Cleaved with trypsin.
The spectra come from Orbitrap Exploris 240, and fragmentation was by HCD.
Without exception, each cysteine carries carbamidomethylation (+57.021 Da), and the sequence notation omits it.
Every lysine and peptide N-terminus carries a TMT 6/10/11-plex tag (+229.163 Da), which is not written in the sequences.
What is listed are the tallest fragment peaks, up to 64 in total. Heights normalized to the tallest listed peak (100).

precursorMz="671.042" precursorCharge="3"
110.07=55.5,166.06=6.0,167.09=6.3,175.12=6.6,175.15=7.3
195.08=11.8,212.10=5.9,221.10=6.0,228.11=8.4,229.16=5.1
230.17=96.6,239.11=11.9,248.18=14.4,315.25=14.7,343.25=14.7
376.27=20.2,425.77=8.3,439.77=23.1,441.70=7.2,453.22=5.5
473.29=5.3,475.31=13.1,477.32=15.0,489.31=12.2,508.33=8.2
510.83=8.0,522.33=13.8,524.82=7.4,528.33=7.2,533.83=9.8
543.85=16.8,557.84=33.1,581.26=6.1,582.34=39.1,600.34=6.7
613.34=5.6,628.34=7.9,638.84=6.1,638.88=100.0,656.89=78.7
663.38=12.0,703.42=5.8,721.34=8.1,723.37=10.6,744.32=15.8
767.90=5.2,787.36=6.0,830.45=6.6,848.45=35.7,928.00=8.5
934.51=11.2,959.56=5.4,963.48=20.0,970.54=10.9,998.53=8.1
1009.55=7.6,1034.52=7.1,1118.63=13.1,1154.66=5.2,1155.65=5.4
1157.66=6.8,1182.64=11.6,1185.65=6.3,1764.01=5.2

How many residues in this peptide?
Residues: 12.

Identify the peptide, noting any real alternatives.
YKQVAN[Deamidated]GQGETK - high, 99%

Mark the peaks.
230.17  whole tag
376.27  y_1
439.77  b_3(2+)
477.32  y_2
489.31  b_4(2+)
524.82  b_5(2+)
582.34  b_6(2+)
663.38  y_4
767.90  b_10(2+)
830.45  y_6-H2O
848.45  y_6
963.48  y_7
1034.52  y_8